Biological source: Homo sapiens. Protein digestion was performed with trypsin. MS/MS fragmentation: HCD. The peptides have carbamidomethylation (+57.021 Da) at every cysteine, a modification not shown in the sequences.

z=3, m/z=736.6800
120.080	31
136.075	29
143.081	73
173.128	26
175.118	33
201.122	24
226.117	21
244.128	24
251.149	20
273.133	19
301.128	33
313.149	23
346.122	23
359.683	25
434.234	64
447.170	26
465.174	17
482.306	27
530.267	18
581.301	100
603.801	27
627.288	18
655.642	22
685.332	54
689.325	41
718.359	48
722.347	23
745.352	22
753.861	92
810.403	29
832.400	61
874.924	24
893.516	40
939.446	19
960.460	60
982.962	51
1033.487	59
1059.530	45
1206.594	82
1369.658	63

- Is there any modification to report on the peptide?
  Yes, namely carbamylation on the N-terminus.

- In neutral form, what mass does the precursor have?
  2207.018 Da, the result of (m/z minus 1.00728) times 3.

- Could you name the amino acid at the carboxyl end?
  The residue is arginine (R).

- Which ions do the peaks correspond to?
  581.30 y5, 753.86 y12^2, 1206.59 y10, 143.08 b1, 434.23 y4, 1369.66 y11, 832.40 y7, 960.46 y8, 1033.49 y17^2, 685.33 y11^2, 982.96 y16^2, 718.36 y6, 1059.53 y9, 689.33 y17^3, 175.12 y1, 301.13 int(HY), 120.08 Imm-F, 136.08 Imm-Y, 810.40 y13^2, 603.80 y10^2, 447.17 int(TSEE), 359.68 y6^2, 244.13 b2, 874.92 y14^2, 313.15 b3-H2O, 346.12 int(SEE), 745.35 y12-NH3^2, 655.64 y16^3, 226.12 b2-H2O, 251.15 int(LH), 273.13 int(HY-CO), 939.45 y15^2, 530.27 y9^2

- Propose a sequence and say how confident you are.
  (carb)-VTSEELHYFVQNHFTSAR (good)